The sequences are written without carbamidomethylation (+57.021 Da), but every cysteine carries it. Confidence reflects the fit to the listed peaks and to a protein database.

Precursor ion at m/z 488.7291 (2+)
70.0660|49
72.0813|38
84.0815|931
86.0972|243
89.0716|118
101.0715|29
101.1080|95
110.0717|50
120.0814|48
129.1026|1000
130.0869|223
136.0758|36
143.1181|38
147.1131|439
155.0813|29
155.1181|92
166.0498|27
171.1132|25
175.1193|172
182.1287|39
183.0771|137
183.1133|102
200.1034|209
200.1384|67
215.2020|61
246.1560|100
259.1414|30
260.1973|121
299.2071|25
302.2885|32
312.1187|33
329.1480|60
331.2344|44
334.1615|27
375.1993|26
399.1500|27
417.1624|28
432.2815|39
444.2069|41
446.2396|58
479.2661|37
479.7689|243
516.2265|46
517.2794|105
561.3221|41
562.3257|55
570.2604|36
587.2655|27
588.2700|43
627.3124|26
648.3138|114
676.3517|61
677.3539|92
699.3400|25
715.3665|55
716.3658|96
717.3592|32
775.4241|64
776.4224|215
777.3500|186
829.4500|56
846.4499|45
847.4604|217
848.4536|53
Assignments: 101.07 (Imm-Q), 175.12 (y1), 183.08 (b2-NH3), 200.10 (b2), 246.16 (y2), 259.14 (y5++), 312.12 (b3-NH3), 329.15 (b3), 375.20 (y3), 444.21 (y8-H2O++), 446.24 (y4), 517.28 (y5), 648.31 (y6), 777.35 (y7)
Best match: AQEMAAEAR [almost certain]
PTMs: none
Theoretical neutral mass: 975.4444 Da
Share of listed intensity explained: 19%
Backbone bonds with an ion: 7 of 8
Protein match: NAD(P)-binding domain-containing protein (Esi_0120_0054, D7FIH3)
Position in protein: 436-444
Neutral mass: 975.444 Da
Residues the ladder does not order: A1-Q2
Likely interfering peptide: KAVDETAIK [z=2] - 147.11 (y1), 200.14 (b2), 260.20 (y2), 299.21 (b3), 331.23 (y3), 432.28 (y4), 561.32 (y5), 676.35 (y6), 715.37 (b7), 775.42 (y7)

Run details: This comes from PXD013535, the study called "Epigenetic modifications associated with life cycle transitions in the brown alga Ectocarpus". Species of origin: Ectocarpus siliculosus. Histones acid-extracted from isolated nuclei, TCA-precipitated, separated on 14% SDS-PAGE; bands excised and digested with trypsin/LysC (or chymotrypsin, ArgC, elastase); nanoLC-MS/MS on Q Exactive HF-X or TripleTOF 6600, Mascot search. Sample conditions: strain: Ec32; material: histones from isolated nuclei; extract: acid-extracted histones, SDS-PAGE gel band, protease digest. Digestion protease: trypsin. Recorded with HCD fragmentation (instrument: Q Exactive HF-X).